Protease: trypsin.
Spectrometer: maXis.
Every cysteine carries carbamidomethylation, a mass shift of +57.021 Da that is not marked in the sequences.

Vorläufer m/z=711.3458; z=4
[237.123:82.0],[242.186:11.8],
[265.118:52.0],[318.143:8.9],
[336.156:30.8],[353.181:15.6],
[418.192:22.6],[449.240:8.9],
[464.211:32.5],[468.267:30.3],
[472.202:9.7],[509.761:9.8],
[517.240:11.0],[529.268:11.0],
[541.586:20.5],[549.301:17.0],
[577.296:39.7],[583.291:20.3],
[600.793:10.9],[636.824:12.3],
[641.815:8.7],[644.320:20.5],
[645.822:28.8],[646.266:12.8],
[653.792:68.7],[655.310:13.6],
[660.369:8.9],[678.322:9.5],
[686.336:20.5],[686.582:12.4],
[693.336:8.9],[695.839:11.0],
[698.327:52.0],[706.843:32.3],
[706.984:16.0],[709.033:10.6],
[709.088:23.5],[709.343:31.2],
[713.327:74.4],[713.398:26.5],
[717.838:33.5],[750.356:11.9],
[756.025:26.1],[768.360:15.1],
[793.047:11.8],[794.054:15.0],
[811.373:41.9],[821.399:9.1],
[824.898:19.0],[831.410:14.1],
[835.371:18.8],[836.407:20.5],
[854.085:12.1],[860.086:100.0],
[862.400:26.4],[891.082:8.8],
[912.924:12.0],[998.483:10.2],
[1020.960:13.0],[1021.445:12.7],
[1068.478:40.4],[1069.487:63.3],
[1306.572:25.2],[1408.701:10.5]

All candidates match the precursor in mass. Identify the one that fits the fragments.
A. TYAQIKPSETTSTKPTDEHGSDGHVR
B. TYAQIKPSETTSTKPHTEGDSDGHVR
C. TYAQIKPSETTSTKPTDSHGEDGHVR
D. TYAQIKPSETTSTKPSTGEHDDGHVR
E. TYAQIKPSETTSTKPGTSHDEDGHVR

D
For the b and y ions, the match counts are 22 for A, 22 for B, 22 for C, 26 for D and 22 for E.

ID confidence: 0.99
Assigned peaks: 237.123 -> a2+, 242.186 -> int IK, 265.118 -> b2+, 318.143 -> b3-H2O+, 336.156 -> b3+, 418.192 -> y7++, 464.211 -> b4+, 468.267 -> y4+, 472.202 -> int PSTGE, 509.761 -> b9++, 541.586 -> y15+++, 549.301 -> a5+, 577.296 -> b5+, 583.291 -> y5+, 653.792 -> y12++, 695.839 -> b13-H2O++, 698.327 -> y6+, 706.843 -> parent-H2O++++, 713.327 -> y20+++, 717.838 -> y13++, 756.025 -> y21+++, 768.360 -> y14++, 811.373 -> b23+++, 835.371 -> y7+, 836.407 -> y23+++, 860.086 -> y24+++, 862.400 -> y16++, 912.924 -> y17++, 1020.960 -> y19++, 1021.445 -> y9+, 1069.487 -> y20++, 1306.572 -> y12+, 1408.701 -> b13+